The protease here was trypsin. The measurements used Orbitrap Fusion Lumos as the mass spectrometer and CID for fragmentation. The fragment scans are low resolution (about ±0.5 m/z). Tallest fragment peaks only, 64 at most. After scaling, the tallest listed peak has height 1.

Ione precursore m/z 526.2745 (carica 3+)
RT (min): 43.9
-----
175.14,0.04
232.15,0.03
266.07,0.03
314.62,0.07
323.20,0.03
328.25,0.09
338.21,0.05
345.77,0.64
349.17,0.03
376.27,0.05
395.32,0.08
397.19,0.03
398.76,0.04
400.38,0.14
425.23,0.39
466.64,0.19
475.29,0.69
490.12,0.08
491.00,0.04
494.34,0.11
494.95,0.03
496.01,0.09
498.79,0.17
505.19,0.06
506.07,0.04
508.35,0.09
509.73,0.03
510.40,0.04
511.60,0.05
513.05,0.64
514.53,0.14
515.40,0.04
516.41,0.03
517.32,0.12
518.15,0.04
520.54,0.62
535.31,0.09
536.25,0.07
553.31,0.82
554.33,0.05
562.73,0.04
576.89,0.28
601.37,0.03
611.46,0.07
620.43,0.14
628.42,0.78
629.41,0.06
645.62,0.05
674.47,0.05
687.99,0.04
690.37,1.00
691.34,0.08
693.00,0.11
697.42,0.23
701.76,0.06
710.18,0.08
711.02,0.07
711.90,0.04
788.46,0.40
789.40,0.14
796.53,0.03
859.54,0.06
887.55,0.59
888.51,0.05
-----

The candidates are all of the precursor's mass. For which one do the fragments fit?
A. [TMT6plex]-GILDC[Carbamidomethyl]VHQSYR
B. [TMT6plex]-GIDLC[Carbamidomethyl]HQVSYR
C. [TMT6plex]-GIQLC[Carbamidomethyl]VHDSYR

(A)

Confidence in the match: very high
Peak assignments:
  175.14 y1
  338.21 y2
  345.77 y5++
  400.38 b2
  425.23 y3
  475.29 y7++
  513.05 b7++
  520.54 precursor-H2O+++
  535.31 y4-H2O
  553.31 y4
  554.33 y4 isotope
  576.89 b8++
  620.43 b9++
  628.42 b4
  629.41 b4 isotope
  690.37 y5
  691.34 y5 isotope
  693.00 b10-H2O++
  788.46 b5
  887.55 b6
  888.51 b6 isotope